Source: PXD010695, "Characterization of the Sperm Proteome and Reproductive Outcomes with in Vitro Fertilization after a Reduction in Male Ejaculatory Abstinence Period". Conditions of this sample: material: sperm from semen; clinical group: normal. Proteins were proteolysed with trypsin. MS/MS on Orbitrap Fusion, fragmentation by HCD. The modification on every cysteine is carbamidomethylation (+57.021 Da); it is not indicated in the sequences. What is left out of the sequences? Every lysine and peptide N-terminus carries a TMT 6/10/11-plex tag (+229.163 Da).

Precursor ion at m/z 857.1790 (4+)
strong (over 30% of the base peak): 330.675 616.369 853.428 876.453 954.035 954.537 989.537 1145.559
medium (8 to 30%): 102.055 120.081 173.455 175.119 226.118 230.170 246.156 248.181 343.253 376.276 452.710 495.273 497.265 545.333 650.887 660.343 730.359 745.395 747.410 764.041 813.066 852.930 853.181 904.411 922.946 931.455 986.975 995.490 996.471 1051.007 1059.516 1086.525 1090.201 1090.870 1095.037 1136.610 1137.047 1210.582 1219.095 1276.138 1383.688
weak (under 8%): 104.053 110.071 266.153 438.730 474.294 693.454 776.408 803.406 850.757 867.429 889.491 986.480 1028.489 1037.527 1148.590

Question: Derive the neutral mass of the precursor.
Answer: The neutral mass is 3424.687 Da, from (m/z − 1.00728) × 4.

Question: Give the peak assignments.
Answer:
imm(E): 102.055
imm(M): 104.053
imm(F): 120.081
y1: 175.119
tag ion: 230.170
y2: 246.156
y4^2: 266.153
y5^2: 330.675
b1: 343.253
y7^2: 452.710
b2: 474.294
y10^3: 497.265
b3: 545.333
b4: 616.369
y5: 660.343
y16^3: 730.359
y10^2: 745.395
b5: 747.410
y17^3: 764.041
y18^3: 813.066
y19^3: 850.757
p-NH3^4: 852.930
p-NH3^4+i: 853.181
p-NH3^4+2i: 853.428
y12^2: 867.429
b6: 876.453
y7: 904.411
y13-NH3^2: 922.946
y13^2: 931.455
y14-H2O^2: 986.480
y14-NH3^2: 986.975
b7: 989.537
y14^2: 995.490
y24^3: 1028.489
y15-NH3^2: 1051.007
y15^2: 1059.516
y16-NH3^2: 1086.525
y16^2: 1095.037
b8: 1136.610
y17-NH3^2: 1137.047
y17^2: 1145.559
y18-NH3^2: 1210.582
y18^2: 1219.095
b20^2: 1383.688

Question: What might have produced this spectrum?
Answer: LMAAMEIFTAQQQEDIKDEDEREAR
Confidence: near certain
Alternatives: none in contention

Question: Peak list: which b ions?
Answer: b1, b2, b3, b4, b5, b6, b7, b8 and b20.